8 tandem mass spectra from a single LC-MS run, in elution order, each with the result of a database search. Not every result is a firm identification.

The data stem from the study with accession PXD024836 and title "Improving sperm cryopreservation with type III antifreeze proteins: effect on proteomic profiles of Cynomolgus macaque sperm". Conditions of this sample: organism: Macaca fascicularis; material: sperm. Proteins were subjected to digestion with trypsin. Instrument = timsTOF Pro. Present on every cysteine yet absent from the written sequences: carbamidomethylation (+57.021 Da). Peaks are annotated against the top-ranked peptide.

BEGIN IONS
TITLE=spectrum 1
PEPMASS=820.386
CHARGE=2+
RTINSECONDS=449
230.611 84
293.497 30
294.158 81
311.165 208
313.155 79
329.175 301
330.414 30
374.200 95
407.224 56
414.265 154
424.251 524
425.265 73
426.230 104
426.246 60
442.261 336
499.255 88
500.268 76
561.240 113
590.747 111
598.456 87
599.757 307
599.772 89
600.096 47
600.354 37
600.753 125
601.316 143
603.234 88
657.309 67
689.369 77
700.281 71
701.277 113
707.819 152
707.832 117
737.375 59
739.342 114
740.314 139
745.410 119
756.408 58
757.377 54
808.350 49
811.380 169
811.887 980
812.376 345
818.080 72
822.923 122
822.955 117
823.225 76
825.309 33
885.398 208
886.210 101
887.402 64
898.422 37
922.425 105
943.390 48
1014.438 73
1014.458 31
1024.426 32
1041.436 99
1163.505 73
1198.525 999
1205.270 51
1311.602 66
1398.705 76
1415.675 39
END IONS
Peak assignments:
y4 499.255
y7 +EQE 885.398
y8 +Q(deam) 1014.438
y10 +PS 1198.525
y10^2 599.772
y11 +I 1311.602
b3 +QVT 329.175
b4 +I 442.261
y6-17 739.342
b3-18 311.165
b4-18 424.251
b7-18 737.375
a4 414.265
parent-18^2 811.380
parent-17^2 811.887
Potential peptides:
  QVTIPSQ(deam)EQEHSQK (likely, 75%)
  none of these (unlikely, 25%)

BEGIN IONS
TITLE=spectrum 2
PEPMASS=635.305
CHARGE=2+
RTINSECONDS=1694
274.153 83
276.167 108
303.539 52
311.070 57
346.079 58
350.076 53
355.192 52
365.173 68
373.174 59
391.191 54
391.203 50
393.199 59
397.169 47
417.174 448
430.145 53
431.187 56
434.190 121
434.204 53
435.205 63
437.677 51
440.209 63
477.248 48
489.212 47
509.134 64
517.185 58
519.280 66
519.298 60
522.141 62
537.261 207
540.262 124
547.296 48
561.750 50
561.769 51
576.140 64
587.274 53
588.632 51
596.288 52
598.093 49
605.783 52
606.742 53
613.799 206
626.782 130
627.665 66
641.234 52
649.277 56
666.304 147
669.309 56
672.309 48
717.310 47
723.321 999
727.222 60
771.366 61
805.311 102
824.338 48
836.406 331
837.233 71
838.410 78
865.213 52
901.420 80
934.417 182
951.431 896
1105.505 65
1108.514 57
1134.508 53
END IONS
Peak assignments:
y4 537.261
y5 +E 666.304
y6 +G 723.321
y7 +L 836.406
y8 +D 951.431
y9^2 +K(carb) 561.769
b3 +FK(carb)D 434.204
y2-18 276.167
y3-17 391.191
y5-17 649.277
y9-17 1105.505
b3-17 417.174
b5-17 587.274
parent-17^2 626.782
Potential peptides:
  FK(carb)DLGEENFK (likely, 80%)
  (carb)-FKDLGEENFK (unlikely, 10%)
The peaks do not settle the modification site.

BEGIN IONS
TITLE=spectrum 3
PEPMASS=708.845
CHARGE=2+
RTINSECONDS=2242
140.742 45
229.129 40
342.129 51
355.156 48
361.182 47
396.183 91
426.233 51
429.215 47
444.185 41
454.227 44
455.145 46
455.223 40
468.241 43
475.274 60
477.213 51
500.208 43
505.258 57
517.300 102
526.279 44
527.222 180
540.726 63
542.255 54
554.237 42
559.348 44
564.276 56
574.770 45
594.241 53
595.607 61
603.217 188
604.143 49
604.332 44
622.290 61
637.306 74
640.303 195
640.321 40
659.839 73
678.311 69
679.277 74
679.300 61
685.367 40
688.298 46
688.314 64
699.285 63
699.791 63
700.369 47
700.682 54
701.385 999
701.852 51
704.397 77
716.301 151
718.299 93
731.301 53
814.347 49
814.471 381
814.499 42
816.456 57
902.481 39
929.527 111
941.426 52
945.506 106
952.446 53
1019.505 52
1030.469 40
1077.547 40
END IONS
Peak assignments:
y5 517.300
y6 +S 604.332
y7 +P 701.385
y8 +L 814.471
y9 +M 945.506
b5 603.217
b6 +L 716.301
Potential peptides:
  KN(-nh3)DMMLPSGALTR (unlikely, 35%)
  none of these (likely, 65%)

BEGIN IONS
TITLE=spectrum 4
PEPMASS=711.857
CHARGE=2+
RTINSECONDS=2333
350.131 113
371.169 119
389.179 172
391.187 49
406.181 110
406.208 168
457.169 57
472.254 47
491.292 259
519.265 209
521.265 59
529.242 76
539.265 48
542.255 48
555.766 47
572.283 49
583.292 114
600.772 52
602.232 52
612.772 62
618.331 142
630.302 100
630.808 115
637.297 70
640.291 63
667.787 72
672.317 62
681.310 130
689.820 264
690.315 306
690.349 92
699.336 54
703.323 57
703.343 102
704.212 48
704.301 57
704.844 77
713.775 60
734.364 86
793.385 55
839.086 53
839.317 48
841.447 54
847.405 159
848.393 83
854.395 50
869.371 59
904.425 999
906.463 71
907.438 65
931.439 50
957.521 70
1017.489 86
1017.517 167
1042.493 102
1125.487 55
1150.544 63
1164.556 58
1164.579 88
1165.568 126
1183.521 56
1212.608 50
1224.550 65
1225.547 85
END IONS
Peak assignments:
y3 +CAR 406.181
y4 +L 519.265
y5 +V 618.331
y7 +ND 847.405
y8 +G 904.425
y10 +FI 1164.579
b3 +K(carb)SF 406.208
b6 +IGN 690.349
b9 +DVL 1017.517
b3-17 389.179
parent-17^2 703.343
Potential peptides:
  K(carb)SFIGNDVLCAR (probable, 85%)
  (carb)-KSFIGNDVLCAR (unlikely, 5%)
The peaks do not settle the modification site.
Formula: C60H99N19O19S | Intensity explained: 36%

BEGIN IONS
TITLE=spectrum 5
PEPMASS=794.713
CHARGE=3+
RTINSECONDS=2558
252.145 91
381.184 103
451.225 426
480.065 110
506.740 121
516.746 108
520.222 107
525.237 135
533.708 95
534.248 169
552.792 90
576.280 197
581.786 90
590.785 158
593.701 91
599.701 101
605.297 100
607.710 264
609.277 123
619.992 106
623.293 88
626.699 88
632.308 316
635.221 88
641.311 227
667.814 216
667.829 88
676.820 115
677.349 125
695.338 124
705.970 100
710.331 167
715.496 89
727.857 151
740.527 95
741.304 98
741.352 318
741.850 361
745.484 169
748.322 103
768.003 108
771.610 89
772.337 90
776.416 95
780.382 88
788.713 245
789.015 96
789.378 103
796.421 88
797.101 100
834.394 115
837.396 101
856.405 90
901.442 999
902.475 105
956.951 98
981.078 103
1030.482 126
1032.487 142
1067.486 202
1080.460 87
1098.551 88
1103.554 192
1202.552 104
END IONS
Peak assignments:
y4 576.280
y7 +PEV 901.442
y7^2 451.225
y8 +E 1030.482
y10 +TA 1202.552
b5 609.277
b6 +T 710.331
b9 +PPY 1067.486
b9^2 534.248
b10^2 +L 590.785
b11^2 +T 641.311
b12^2 +A 676.820
b13^2 +E 741.352
y8-18^2 506.740
b7-18 789.378
b9-18^2 525.237
b10-18^2 581.786
b11-18^2 632.308
b12-18^2 667.829
parent-18^3 788.713
b13^2 isotope 741.850
Potential peptides:
  PPNYHTPPYLTAEPEVTYHR (probable, 90%)
Formula: C110H156N28O32 | Intensity explained: 50%

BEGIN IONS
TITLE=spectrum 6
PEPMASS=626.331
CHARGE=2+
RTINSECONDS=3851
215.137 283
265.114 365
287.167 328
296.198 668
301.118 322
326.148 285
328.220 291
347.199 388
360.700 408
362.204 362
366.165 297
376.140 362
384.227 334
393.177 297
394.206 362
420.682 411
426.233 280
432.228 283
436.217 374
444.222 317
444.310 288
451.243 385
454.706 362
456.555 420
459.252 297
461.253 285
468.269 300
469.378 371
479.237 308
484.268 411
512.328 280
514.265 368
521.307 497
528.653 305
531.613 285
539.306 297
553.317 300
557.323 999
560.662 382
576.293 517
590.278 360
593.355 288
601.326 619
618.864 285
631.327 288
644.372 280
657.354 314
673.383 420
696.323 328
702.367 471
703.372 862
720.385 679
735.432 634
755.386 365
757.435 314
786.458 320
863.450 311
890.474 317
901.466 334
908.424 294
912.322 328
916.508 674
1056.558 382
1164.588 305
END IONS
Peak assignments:
b2 +TL 215.137
b3 +L 328.220
b5 +QT 557.323
b6 +Y 720.385
b8 +PV 916.508
y5-18 514.265
Potential peptides:
  TLLQTYPVVSM (confident, 98%)
Formula: C57H94N12O17S | Intensity explained: 13%

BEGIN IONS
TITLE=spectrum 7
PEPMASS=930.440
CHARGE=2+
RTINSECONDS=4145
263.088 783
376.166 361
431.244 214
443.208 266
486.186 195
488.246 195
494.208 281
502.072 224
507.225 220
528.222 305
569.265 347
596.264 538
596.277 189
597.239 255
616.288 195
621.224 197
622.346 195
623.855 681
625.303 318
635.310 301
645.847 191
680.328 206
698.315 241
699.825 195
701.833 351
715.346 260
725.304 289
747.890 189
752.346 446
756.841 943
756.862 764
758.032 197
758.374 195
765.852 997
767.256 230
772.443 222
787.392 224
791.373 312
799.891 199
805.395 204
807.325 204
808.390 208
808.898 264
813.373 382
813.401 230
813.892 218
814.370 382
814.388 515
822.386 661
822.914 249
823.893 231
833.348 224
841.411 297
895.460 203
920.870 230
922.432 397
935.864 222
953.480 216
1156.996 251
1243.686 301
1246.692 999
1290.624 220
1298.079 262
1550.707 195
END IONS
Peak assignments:
y4 431.244
y7 +HSW 841.411
b2 +MM 263.088
b3 +I 376.166
b7 807.325
b13^2 765.852
b14^2 +I 822.386
b13-18^2 756.841
b14-18^2 813.401
b14-17^2 813.892
internal SWTI 488.246
Potential peptides:
  MMITSQDVLHSWTIPT (possible, 50%)
  none of these (possible, 50%)

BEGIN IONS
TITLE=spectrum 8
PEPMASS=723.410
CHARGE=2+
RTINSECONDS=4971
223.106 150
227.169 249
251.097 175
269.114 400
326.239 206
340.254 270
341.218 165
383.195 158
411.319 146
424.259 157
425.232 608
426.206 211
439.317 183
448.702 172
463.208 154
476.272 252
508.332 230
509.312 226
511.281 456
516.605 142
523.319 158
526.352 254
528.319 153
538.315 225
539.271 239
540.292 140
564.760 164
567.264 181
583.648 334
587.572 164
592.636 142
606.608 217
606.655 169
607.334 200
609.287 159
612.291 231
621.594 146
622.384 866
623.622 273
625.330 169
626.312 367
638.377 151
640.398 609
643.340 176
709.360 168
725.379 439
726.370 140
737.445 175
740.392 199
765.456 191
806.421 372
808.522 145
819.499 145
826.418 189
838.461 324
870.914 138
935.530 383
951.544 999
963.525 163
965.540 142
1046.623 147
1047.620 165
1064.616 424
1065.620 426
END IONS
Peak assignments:
y2 +SY 269.114
y6 709.360
y7 +P 806.421
b2 +LI 227.169
b3 +I 340.254
b4 +V 439.317
b5 +S 526.352
b6 +N 640.398
b7 +P 737.445
b9 +VD 951.544
b10 +I 1064.616
y2-18 251.097
b6-18 622.384
b8-17 819.499
b10-18 1046.623
b10-17 1047.620
internal IIV 326.239
internal PVDI 425.232
internal PVDIL 538.315
b10 isotope 1065.620
Potential peptides:
  LIIVSNPVDILSY (confident, 99%)
Formula: C68H112N14O20 | Intensity explained: 44%